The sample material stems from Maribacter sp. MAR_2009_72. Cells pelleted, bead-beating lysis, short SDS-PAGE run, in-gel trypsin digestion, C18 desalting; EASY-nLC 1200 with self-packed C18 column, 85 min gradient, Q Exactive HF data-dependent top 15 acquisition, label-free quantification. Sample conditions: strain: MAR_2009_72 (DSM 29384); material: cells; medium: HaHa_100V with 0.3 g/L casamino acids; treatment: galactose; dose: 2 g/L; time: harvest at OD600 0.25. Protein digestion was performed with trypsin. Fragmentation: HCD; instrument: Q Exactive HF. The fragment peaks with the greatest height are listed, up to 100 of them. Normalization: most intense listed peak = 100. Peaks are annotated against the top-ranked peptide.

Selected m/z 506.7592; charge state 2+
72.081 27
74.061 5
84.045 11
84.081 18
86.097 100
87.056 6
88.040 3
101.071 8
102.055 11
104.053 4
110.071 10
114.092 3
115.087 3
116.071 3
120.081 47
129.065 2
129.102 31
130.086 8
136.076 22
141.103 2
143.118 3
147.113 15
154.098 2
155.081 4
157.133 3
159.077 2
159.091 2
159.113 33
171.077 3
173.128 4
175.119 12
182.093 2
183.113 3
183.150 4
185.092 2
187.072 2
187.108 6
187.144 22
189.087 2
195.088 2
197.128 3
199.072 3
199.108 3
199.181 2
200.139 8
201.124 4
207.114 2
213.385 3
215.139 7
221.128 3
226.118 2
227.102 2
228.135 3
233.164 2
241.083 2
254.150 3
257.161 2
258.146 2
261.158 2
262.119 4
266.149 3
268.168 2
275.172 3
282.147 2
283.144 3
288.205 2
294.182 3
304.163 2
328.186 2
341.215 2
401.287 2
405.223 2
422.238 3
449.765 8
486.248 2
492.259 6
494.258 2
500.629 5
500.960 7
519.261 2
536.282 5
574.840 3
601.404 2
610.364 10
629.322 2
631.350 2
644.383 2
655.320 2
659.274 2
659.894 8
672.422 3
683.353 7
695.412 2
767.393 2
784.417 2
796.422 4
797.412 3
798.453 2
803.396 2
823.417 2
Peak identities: 147.113 is y1, 275.172 is y2, 422.238 is y3, 536.282 is y4, 683.353 is y5, 796.422 is y6, 129.102 is y1-H2O, 130.086 is y1-NH3, 257.161 is y2-H2O, 258.146 is y2-NH3, 519.261 is y4-NH3, 199.072 is b2-H2O, 102.055 is a1, 189.087 is a2, 84.045 is imm E-H2O, 84.081 is imm K-NH3, 86.097 is imm L/I, 87.056 is imm N, 101.071 is imm Q, 120.081 is imm F
Plausible peptides:
- ESIFNFQK, 99%
Calculated monoisotopic mass: 1011.5025 Da
Matched intensity: 45%
Cleavages seen: 6 of 7
Measured neutral mass: 1011.504 Da
Residues whose order the peaks leave open: E1-S2